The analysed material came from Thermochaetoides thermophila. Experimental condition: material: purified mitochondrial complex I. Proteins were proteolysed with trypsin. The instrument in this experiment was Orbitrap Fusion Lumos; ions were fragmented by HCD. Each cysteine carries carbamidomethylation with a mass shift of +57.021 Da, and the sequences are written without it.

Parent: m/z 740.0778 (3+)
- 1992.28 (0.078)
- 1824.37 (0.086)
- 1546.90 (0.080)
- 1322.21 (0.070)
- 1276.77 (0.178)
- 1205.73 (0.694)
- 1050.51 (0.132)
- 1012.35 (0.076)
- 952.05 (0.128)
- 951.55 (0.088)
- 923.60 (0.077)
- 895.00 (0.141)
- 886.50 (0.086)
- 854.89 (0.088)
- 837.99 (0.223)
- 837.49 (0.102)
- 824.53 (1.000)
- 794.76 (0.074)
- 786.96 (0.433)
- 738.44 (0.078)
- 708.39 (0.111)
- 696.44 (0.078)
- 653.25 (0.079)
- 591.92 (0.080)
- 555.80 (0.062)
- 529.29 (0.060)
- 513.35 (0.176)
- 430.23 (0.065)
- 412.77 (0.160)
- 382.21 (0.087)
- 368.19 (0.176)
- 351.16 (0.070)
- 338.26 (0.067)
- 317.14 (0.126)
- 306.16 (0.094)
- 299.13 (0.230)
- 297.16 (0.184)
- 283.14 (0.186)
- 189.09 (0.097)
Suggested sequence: STQIDTPAGAAPANVPLTPLRK
Reliability: very strong
Modified residues: none
Chemical formula: C97H164N28O31
Monoisotopic mass: 2217.2117 Da
Precursor mass error: -0.1 ppm
Bonds covered: 11 of 21
From protein: Glutamyl-tRNA(Gln) amidotransferase subunit B, mitochondrial (CTHT_0000490, G0RXV1)
Position in protein: 44-65
Species: Chaetomium thermophilum
Precursor neutral mass: 2217.212 Da
Cleavage: one end was not made by the enzyme
Order not shown by the fragments: S1-T2, A8-A10, P12-N14, P16-T18, P19-K22
Peak labels: 189.09 = b2, 283.14 = internal-PAN, 297.16 = internal-PAGA, 299.13 = b3-H2O, 317.14 = b3, 368.19 = internal-PAGAA, 382.21 = internal-PANV, 412.77 = y7++, 430.23 = b4, 513.35 = y4, 738.44 = y15++, 786.96 = y16++, 824.53 = y7, 837.49 = y17++, 895.00 = y18++, 923.60 = y8, 951.55 = y19++, 952.05 = y19++ isotope, 1205.73 = y11, 1276.77 = y12